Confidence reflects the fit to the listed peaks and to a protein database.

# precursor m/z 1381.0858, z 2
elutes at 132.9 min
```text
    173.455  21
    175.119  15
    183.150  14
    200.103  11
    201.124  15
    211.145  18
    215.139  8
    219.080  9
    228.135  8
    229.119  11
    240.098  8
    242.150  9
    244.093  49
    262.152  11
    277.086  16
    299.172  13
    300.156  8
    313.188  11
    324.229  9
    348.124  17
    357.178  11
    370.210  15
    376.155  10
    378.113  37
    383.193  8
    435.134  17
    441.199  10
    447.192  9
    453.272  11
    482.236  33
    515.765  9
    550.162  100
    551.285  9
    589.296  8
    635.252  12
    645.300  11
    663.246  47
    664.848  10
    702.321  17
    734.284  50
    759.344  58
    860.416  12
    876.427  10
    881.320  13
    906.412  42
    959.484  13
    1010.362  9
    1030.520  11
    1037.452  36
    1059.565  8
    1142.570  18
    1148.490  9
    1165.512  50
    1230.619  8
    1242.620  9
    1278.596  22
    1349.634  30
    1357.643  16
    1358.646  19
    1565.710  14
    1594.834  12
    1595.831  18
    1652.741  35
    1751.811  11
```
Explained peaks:
y1: 175.119
y2: 262.152
y4: 482.236
y5: 645.300
y6: 702.321
y7: 759.344
y8: 906.412
y9: 1037.452
y10: 1165.512
y11: 1278.596
y12: 1349.634
y14: 1565.710
y15: 1652.741
y16: 1751.811
b3: 378.113
b4: 435.134
b5: 550.162
b6: 663.246
b7: 734.284
b8: 881.320
b9: 1010.362
y10-NH3: 1148.490
a6: 635.252
int DI-CO: 201.124
int AM(ox): 219.080
int DI: 229.119
int IQ: 242.150
int AGD: 244.093
int M(ox)E: 277.086
int DIA: 300.156
int AIQ: 313.188
int AM(ox)E: 348.124
int AGDI: 357.178
int M(ox)EV: 376.155
int DIAM(ox): 447.192
Interpretation: C(pyrocam)YAGDIAM(ox)EVSSEAIQMFGGYGYSR
Confidence in the match: 70%
Next best: another sequence or form (30%)

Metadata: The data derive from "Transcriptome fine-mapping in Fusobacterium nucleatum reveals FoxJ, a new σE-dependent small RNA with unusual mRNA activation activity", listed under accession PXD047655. Origin (species): Fusobacterium nucleatum subsp. nucleatum ATCC 23726. Recorded for this sample: strain: ATCC 23726; material: cells; genome: NZ_CP028109.1. The protein sample was treated with trypsin for digestion. MS/MS on Orbitrap Fusion, fragmentation by HCD.